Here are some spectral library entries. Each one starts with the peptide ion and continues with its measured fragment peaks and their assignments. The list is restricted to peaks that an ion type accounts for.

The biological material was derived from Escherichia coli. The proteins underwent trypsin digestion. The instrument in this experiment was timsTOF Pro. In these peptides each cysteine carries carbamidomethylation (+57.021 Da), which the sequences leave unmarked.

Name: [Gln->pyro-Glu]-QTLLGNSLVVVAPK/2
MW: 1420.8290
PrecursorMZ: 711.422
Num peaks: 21
244.1677 15 y2
308.1656 28 b3-18
315.2021 26 y3
326.1703 7 b3
414.2704 25 y4
496.2755 26 b5
513.3320 40 y5
610.3121 36 b6
612.4125 22 y6
679.3354 18 b7-18
680.3296 18 b7-17
702.4078 10 precursor-18^2
812.5164 20 y8
813.5181 20 y8 M+1
892.4774 9 b9-17
909.5269 28 y9-17
926.5614 10 y9
966.5555 7 y10-17
983.5761 100 y10
990.5606 7 b10-18
1096.6628 10 y11
Match probability: 99%

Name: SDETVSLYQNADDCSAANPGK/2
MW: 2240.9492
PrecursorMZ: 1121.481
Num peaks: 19
301.1855 4 y3
415.1437 1 b4-18
415.2277 3 y4
514.2087 4 b5-18
532.2242 5 b5
557.3037 1 y6
619.2546 2 b6
714.3277 2 b7-18
732.3384 3 b7
877.3845 2 b8-18
895.3964 4 b8
905.3979 1 y17^2
1023.4616 3 b9
1034.4093 2 y10
1112.4779 1 precursor-18^2
1219.4878 2 y12
1347.5597 3 y13
1510.6123 2 y14
2241.9431 100 precursor
Match probability: 99%

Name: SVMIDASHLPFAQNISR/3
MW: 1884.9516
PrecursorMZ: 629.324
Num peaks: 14
316.1635 5 internal PFA
375.2360 6 y3
489.2757 9 y4
617.3347 5 y5
635.3309 6 b12^2
670.8514 9 y12^2
728.3620 13 y13^2
891.4600 4 y16-17^2
899.9497 5 y16^2
915.4734 5 y8-17
932.4929 100 y8
1045.5690 7 y9
1182.6180 18 y10
1699.8593 49 y15
Match probability: 99%

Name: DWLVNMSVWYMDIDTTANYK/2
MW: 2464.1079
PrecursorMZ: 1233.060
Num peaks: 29
302.1125 7 b2
310.1711 2 y2
415.1940 15 b3
495.2517 3 y4
514.2583 5 b4
596.2975 12 y5
628.3038 9 b5
679.3329 2 y6-18
697.3452 4 y6
742.3188 4 b6-17
759.3379 15 b6
812.3782 10 y7
828.3573 10 b7-18
846.3714 8 b7
910.4108 8 y15-18^2
917.4449 2 a8
925.4401 2 y8
927.4297 17 b8-18
945.4369 9 b8
1040.4747 9 y9
1113.5103 4 b9-18
1114.4952 6 b9-17
1131.5266 7 b9
1171.5190 5 y10
1294.5844 2 b10
1334.5835 13 y11
2050.9353 4 y17
2163.9944 5 y18
2465.1045 100 precursor
Match probability: 99%